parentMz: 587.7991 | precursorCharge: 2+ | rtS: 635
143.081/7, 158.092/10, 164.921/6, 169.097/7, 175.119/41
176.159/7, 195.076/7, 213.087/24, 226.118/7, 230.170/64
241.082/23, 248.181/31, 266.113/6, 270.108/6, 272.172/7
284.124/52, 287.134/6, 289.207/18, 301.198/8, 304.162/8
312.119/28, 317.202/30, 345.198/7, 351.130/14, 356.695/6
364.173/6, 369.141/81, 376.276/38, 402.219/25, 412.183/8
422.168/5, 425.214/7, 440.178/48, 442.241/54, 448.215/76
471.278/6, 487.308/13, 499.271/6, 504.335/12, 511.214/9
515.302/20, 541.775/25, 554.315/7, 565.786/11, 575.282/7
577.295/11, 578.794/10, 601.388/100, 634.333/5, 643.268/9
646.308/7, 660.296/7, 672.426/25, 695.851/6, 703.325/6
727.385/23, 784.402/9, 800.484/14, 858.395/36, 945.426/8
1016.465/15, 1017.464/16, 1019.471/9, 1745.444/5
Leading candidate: [TMT6plex]-SPTPDGSER
Confidence in the match: confident, 99%
Modifications: a TMT 6/10/11-plex tag on the N-terminus
Error: +0.7 ppm
Intensity explained: 32%
Cleavages seen: 6 of 8
Source protein: YTH domain-containing protein 1 (Ythdc1, Q9QY02)
Location: 146-154
Residues whose order the peaks leave open: P2-T3, P4-D5
Marked peaks: {"y1-NH3": 158.092, "y1": 175.119, "cleaved tag": 230.170, "internal PDG": 270.108, "y2-NH3": 287.134, "a1": 289.207, "y2": 304.162, "b1": 317.202, "y4": 448.215, "a3": 487.308, "b3": 515.302, "prec-H2O++": 578.794, "y6-NH3": 643.268, "y6": 660.296, "b5": 727.385, "b6": 784.402, "y8": 858.395}

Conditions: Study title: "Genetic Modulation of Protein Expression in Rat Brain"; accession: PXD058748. The sample material stems from Rattus norvegicus. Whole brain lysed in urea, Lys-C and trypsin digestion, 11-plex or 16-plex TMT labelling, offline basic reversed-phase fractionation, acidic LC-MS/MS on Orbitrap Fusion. Experimental condition: material: whole brain. The sample was digested using trypsin. Fragmentation was carried out by HCD, with Orbitrap Fusion as the instrument.